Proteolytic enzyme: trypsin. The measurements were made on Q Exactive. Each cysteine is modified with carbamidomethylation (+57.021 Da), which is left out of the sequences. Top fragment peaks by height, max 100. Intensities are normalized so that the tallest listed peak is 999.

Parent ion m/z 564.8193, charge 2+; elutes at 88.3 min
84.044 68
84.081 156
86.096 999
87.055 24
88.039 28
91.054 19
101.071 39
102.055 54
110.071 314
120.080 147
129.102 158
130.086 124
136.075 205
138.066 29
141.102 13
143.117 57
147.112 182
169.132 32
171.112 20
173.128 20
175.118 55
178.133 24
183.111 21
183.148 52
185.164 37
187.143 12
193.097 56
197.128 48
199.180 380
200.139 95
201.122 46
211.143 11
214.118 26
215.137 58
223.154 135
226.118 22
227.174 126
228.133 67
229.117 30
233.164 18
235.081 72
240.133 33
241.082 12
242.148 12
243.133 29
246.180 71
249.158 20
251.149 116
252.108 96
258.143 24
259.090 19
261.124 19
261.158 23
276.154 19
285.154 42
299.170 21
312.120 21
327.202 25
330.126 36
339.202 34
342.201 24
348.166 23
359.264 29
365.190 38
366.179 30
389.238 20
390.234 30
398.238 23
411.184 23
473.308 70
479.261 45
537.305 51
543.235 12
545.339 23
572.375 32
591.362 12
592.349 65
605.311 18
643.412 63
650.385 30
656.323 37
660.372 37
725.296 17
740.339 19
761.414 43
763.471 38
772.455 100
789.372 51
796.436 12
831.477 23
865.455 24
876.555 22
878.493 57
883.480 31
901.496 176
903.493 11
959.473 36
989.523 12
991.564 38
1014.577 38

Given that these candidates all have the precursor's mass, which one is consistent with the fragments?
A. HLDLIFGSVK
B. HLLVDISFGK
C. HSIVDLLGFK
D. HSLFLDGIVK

A fits best.

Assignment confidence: 90%
Annotated peaks: 84.081: Imm-K-NH3; 86.096: Imm-L/I; 88.039: Imm-D; 110.071: Imm-H; 120.080: Imm-F; 129.102: y1-H2O; 130.086: y1-NH3; 147.112: y1; 201.122: int. LD-CO; 223.154: a2; 229.117: int. LD; 233.164: int. IF-CO; 246.180: y2; 251.149: b2; 261.158: int. IF; 342.201: int. LDL; 348.166: b3-H2O; 366.179: b3; 390.234: y4; 479.261: b4; 537.305: y5; 592.349: b5; 650.385: y6; 763.471: y7; 796.436: b7; 865.455: b8-H2O; 878.493: y8; 883.480: b8; 991.564: y9
Probably co-isolated: LLEEAVNIVK, charge 2, m/z 564.34; its peaks: 227.174: b2; 359.264: y3; 473.308: y4; 572.375: y5; 643.412: y6; 772.455: y7; 901.496: y8; 1014.577: y9